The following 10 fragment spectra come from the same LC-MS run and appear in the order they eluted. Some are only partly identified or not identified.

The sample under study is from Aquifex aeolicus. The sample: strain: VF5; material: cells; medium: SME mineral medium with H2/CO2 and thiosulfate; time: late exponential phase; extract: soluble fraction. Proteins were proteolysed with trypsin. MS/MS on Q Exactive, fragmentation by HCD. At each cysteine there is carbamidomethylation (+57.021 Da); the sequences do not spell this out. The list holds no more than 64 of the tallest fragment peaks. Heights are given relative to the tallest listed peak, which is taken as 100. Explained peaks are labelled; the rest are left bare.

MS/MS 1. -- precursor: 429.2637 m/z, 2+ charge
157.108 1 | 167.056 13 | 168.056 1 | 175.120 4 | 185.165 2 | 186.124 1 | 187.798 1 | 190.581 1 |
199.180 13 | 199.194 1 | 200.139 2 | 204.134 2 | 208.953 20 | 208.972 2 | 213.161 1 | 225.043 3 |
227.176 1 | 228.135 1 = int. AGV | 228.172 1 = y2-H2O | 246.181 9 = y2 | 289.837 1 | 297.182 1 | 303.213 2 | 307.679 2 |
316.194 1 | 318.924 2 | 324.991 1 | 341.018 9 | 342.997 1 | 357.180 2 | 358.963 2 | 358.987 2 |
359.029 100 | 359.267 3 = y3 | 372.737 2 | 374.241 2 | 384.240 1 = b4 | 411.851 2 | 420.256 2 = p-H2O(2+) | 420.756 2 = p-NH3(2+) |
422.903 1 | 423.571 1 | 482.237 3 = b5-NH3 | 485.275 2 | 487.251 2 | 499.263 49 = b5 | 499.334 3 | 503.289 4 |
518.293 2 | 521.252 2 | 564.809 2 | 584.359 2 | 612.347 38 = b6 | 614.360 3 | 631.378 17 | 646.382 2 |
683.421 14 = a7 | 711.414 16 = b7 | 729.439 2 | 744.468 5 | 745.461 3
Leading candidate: RAGVDIVK
Confidence in the match: about even, 55%

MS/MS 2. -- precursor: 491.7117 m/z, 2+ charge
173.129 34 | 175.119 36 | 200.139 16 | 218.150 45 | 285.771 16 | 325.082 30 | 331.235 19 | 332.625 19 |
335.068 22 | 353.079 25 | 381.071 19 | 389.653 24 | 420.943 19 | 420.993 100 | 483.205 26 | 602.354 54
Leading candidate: no reliable match

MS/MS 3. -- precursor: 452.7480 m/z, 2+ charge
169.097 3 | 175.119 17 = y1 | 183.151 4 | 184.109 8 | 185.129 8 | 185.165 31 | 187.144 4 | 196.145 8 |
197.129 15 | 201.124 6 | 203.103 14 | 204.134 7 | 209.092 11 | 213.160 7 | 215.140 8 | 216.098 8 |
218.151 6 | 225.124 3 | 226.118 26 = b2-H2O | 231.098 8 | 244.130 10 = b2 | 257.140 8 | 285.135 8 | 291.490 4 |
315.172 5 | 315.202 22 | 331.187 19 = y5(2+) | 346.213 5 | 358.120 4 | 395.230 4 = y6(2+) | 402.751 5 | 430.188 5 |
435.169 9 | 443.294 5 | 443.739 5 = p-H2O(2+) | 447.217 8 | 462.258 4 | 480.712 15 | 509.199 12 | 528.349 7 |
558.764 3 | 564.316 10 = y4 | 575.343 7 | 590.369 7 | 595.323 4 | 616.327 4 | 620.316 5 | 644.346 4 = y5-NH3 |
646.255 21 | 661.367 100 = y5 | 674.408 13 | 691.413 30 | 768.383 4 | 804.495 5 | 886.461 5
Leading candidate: DKPLFER
Confidence in the match: about even, 45%

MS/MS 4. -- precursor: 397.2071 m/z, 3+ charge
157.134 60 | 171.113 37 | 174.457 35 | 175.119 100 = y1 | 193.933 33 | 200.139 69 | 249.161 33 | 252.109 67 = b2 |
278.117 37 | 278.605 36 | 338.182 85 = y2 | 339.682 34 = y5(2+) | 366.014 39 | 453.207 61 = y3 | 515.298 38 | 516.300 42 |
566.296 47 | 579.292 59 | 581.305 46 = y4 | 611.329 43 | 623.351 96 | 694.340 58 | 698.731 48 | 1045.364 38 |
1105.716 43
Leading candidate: NHLFPKDYR
Confidence in the match: highly likely, 95%
Mods: none
Formula: C55H80N16O14
Theoretical neutral mass: 1188.6040 Da
Precursor error: -3.8 ppm
Share of listed intensity explained: 31%
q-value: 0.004

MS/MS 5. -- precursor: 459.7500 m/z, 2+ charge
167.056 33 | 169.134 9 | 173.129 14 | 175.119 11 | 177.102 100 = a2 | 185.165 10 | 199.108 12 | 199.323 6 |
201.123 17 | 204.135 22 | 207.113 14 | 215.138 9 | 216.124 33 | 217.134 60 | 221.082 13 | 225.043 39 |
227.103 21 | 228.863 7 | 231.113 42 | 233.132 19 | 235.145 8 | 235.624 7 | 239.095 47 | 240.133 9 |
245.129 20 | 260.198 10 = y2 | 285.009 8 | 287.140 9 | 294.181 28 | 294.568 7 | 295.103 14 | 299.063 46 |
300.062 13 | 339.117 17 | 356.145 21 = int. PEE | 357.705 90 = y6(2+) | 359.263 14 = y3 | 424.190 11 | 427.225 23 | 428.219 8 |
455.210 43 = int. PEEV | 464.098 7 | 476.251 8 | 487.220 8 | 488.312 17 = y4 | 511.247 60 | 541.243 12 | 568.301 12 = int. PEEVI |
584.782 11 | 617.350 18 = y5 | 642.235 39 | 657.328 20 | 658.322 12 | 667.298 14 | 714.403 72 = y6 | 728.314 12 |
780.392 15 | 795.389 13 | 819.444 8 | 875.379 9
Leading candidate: GFPEEVIK
Confidence in the match: highly likely, 90%
Mods: none
Formula: C43H67N9O13
Theoretical neutral mass: 917.4858 Da
Precursor error: -0.4 ppm
Share of listed intensity explained: 30%
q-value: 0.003

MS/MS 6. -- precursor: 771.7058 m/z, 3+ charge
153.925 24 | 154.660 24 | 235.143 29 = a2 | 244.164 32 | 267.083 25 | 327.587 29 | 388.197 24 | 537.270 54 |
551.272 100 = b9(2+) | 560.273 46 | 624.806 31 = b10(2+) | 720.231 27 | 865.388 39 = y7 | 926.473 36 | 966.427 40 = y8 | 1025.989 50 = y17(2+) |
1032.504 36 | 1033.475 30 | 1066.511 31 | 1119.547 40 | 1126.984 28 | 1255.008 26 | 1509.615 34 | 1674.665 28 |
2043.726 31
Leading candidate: VYSSLREEHFVTPEYAEEK
Confidence in the match: highly likely, 90%
Mods: none
Formula: C104H153N25O35
Theoretical neutral mass: 2312.0961 Da
Precursor error: -0.2 ppm
Share of listed intensity explained: 32%
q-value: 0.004

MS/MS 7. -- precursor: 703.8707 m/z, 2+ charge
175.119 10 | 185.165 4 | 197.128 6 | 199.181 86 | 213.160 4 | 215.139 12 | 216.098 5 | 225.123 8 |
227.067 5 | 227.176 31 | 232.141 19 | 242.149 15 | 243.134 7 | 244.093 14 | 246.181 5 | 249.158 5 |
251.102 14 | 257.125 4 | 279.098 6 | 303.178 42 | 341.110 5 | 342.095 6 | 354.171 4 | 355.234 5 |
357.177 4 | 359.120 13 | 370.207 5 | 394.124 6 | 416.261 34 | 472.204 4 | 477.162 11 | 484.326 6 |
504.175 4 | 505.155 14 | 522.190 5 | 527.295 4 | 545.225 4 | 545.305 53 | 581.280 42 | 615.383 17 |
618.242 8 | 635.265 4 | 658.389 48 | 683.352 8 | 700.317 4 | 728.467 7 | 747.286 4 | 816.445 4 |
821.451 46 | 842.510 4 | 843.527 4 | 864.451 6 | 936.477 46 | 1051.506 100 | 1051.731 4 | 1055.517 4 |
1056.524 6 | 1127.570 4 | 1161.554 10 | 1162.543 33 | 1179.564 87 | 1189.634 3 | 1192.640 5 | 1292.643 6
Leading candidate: unidentified
A peptide near this m/z would explain some peaks: LLQDDYLEIAGR, charge 2, m/z 703.37; its peaks: y1 175.119; b2 227.176; y2 232.141; y3 303.178; b3 355.234; y4 416.261; y5 545.305; y6 658.389; y7 821.451; y8 936.477; y9 1051.506; y10 1179.564; y11 1292.643

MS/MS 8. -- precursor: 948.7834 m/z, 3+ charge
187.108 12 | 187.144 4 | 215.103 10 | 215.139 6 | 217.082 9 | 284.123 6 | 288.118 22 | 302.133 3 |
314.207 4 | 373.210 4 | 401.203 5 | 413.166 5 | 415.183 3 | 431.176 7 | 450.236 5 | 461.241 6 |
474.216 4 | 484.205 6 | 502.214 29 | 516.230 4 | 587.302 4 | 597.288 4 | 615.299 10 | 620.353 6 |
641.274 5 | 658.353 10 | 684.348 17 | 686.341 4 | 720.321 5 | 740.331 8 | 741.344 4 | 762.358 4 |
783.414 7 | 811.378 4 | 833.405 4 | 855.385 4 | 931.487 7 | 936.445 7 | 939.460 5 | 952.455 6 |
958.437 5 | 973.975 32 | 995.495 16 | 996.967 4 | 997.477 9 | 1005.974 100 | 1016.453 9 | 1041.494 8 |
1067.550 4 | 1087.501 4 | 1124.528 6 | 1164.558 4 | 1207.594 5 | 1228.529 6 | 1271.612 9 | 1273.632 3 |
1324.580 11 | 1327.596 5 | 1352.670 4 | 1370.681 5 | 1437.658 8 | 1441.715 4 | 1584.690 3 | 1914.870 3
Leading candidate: not identified

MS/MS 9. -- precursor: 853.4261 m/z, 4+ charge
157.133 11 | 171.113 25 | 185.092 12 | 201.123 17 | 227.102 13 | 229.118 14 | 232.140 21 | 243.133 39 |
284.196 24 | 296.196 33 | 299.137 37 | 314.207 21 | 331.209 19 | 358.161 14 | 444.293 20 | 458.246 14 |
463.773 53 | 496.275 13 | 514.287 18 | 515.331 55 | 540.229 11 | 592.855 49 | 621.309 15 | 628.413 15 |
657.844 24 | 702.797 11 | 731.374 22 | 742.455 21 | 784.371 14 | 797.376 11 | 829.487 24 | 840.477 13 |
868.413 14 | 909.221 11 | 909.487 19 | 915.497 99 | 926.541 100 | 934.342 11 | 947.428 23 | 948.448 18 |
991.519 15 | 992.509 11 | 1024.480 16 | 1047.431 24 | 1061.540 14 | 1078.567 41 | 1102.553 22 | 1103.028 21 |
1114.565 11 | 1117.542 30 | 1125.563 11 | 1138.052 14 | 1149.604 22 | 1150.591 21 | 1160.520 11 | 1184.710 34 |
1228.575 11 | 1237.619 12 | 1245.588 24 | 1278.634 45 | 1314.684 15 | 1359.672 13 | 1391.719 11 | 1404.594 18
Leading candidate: no confident match

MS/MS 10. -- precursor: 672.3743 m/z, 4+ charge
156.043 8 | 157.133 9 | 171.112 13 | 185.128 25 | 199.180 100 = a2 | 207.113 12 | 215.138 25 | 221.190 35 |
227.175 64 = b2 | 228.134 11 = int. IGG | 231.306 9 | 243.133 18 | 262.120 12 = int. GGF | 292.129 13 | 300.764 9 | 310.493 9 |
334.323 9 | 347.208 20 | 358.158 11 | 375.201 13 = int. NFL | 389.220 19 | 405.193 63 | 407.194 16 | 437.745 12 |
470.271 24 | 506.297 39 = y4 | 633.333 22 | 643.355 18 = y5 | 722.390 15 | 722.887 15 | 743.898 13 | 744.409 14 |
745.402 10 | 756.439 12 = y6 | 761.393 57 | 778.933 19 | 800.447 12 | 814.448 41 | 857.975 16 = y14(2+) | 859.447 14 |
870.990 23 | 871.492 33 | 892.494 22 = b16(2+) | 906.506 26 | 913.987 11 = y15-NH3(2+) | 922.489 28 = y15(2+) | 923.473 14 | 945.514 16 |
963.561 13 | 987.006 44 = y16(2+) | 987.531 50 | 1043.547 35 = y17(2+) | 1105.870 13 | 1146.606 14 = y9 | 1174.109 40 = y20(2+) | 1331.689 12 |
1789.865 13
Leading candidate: LIIGGFIEEGLREIENFLHPYVK
Confidence in the match: highly likely, 90%
Mods: none
Formula: C127H196N30O34
Theoretical neutral mass: 2685.4530 Da
Precursor error: +5.6 ppm
Share of listed intensity explained: 37%
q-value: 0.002